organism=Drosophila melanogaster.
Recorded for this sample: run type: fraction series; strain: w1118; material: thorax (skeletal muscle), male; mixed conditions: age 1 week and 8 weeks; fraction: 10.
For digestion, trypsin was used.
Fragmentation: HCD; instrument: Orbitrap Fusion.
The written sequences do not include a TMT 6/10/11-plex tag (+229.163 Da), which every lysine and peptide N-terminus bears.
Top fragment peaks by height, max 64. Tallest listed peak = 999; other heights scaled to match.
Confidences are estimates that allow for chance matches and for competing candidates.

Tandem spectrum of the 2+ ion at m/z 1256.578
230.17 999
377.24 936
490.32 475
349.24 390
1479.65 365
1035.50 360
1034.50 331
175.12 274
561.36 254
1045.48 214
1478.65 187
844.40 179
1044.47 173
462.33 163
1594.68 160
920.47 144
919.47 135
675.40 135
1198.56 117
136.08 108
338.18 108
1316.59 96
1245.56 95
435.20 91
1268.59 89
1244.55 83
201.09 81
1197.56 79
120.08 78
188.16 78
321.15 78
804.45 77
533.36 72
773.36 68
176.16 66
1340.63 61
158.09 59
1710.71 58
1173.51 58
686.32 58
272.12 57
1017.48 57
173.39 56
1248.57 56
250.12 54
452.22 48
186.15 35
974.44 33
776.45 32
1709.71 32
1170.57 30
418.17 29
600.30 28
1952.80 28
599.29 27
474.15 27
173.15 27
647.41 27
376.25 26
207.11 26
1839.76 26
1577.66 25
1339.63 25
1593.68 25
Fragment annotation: 175.12 [y1+]; 338.18 [y2+]; 452.22 [y3+]; 599.29 [y4+]; 686.32 [y5+]; 773.36 [y6+]; 844.40 [y7+]; 1044.47 [y9+]; 1173.51 [y10+]; 1244.55 [y11+]; 1478.65 [y13+]; 1593.68 [y14+]; 377.24 [b1+]; 490.32 [b2+]; 561.36 [b3+]; 675.40 [b4+]; 804.45 [b5+]; 919.47 [b6+]; 1034.50 [b7+]; 1197.56 [b8+]; 1268.59 [b9+]; 1339.63 [b10+]; 158.09 [y1-NH3+]; 321.15 [y2-NH3+]; 435.20 [y3-NH3+]; 1017.48 [b7-NH3+]; 349.24 [a1+]; 462.33 [a2+]; 533.36 [a3+]; 647.41 [a4+]; 776.45 [a5+]; 201.09 [internal AE]; 272.12 [internal AAE]; 474.15 [internal NEDD]; 120.08 [imm. F]; 136.08 [imm. Y]; 230.17 [whole tag]; 920.47 [b6+ isotope]; 1035.50 [b7+ isotope]; 1045.48 [y9+ isotope]; 1198.56 [b8+ isotope]; 1245.56 [y11+ isotope]
Interpretation: FLANEDDYAAEAEASSFNYR
Assignment confidence: confident, 99%
Modified residues: only the fixed ones; Molecular formula: C108[13C]4H159N26[15N]O39; Explained intensity: 84%; Backbone bonds with an ion: 18 of 19; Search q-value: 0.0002; Order not fixed by the main ion series: A12-E13